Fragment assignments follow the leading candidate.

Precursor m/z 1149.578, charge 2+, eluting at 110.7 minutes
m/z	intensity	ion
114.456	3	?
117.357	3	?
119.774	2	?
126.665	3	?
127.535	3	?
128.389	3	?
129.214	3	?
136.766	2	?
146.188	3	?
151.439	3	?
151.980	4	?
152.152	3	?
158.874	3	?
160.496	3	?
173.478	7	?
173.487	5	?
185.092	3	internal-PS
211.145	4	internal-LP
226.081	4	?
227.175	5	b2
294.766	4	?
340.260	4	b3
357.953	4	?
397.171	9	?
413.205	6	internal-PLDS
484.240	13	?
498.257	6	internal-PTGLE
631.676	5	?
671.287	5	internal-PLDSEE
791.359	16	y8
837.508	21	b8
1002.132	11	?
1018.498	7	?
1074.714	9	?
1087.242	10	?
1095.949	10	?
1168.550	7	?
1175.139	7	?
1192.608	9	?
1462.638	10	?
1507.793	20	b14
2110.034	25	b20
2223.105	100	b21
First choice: LLLPTGLEPLDSEEPSETMGLG, highly likely, 90%
Modified residues: none; Chemical formula: C100H164N22O37S; Monoisotopic mass: 2297.1348 Da; Share of listed intensity explained: 56%; Backbone bonds with an ion: 6 of 21; Protein match: Podocalyxin-like protein 2 (PODXL2, Q9NZ53); Location: 50-71; Organism: Homo sapiens; Precursor neutral mass: 2297.141 Da; Order not fixed by the main ion series: P4-E8, P9-E14, P15-G20

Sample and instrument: Organism of origin: Homo sapiens. Conditions of this sample: run type: fraction series; strain: SK-N-MC expressing HLA-A*02:01; material: cells; health: Ewing sarcoma; treatment: untreated; extract: HLA class I peptides (bb7.2 immunoprecipitation); fraction: 10. Proteolytic digestion was not part of the sample preparation. Measured on Orbitrap Fusion.